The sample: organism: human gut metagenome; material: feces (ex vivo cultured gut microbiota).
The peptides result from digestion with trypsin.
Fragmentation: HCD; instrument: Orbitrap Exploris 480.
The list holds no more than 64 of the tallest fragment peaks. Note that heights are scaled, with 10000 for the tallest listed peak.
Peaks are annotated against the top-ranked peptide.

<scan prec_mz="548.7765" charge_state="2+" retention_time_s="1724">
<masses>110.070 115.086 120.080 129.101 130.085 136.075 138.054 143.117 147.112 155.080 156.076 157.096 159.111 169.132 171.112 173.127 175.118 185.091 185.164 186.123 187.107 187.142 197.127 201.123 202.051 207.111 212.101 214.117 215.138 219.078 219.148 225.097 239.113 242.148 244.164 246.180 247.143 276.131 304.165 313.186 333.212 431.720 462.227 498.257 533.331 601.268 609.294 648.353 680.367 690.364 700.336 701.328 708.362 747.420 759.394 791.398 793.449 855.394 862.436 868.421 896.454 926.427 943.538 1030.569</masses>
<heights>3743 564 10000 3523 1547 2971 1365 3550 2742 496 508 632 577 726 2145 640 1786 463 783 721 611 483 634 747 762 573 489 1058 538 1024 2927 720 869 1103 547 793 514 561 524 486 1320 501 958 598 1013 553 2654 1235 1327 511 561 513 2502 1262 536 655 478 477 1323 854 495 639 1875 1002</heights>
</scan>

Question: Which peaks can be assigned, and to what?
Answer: 120.080 is immonium F; 143.117 is a2; 171.112 is b2; 175.118 is y1; 242.148 is b3; 462.227 is y4; 609.294 is y5; 708.362 is y6; 791.398 is y7-CH4SO; 855.394 is y7; 862.436 is y8-CH4SO; 926.427 is y8

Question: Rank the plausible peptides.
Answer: GIAM[+15.9949]VFTGER (confidence 0.99)
Likely interfering peptide: VFQTHSPVVDSISVK, 3+, precursor 548.30. Ions: 147.112 is y1; 246.180 is y2; 247.143 is b2; 333.212 is y3; 648.353 is y6; 700.336 is b6; 747.420 is y7; 896.454 is b8; 943.538 is y9; 1030.569 is y10